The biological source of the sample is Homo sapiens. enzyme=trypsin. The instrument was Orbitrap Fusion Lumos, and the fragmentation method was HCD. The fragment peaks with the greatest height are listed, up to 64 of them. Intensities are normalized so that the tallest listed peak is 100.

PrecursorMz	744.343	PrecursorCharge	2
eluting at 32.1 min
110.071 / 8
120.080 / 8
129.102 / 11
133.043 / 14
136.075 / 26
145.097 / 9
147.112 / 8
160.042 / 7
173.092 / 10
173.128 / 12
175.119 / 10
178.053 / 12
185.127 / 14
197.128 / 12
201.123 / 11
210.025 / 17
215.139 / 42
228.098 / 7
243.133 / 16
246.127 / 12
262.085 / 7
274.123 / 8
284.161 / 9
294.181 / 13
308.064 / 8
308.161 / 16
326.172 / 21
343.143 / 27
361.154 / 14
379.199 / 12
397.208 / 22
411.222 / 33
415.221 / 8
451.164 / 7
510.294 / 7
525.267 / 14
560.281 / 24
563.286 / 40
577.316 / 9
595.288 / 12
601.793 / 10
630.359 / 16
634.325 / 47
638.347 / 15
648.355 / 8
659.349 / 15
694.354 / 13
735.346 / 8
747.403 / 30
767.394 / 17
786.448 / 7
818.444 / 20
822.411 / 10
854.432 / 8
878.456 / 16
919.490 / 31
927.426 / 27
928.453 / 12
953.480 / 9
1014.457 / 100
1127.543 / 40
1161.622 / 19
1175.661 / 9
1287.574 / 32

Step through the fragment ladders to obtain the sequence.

Taking the precursor at m/z 744.343 with its charge of 2+, we get a neutral mass of 1486.671 Da.

y series | from C-terminus | start H2O + H+ (19.018):
y1 185.127: +166.109 = R(+10.01)
y3 411.222: +226.095 = maybe E + P; order not shown
y4 525.267: +114.045 = N
y5 638.347: +113.080 = L/I
y6 767.394: +129.047 = E
y7 927.426: +160.032 = C(+57.02)
y8 1014.457: +87.031 = S
y9 1127.543: +113.086 = L/I
y10 1287.574: +160.031 = C(+57.02)
What remains between the final y ion and the whole peptide (MH+)? 200.10 = maybe L/I + S, or T + V; order not shown

Beginning at a proton (1.007), read the b ions from the N-terminus:
b2 201.123: +200.116 = maybe L/I + S, or T + V; order not shown
b3 361.154: +160.031 = C(+57.02)

What the steps support is (200.116 Da)C[+57.0215]LSC[+57.0215]ELN(226.095 Da)R[+10.0083]; they leave the rest open. Mass does not tell L from I, so L stands for either.

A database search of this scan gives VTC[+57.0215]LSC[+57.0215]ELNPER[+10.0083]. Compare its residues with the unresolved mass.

Gap 200.116 -> VT (200.116)
Gap 226.095 -> PE (226.095)
Whole peptide: calculated 1486.678 Da, measured 1486.671.

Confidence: firm
Assigned peaks: y1 at 185.127 | y3 at 411.222 | y4 at 525.267 | y5 at 638.347 | y6 at 767.394 | y7 at 927.426 | y8 at 1014.457 | y9 at 1127.543 | y10 at 1287.574 | b2 at 201.123 | b3 at 361.154 | b3-H2O at 343.143 | a2 at 173.128 | precursor-H2O++ at 735.346 | imm(C(cam)) at 133.043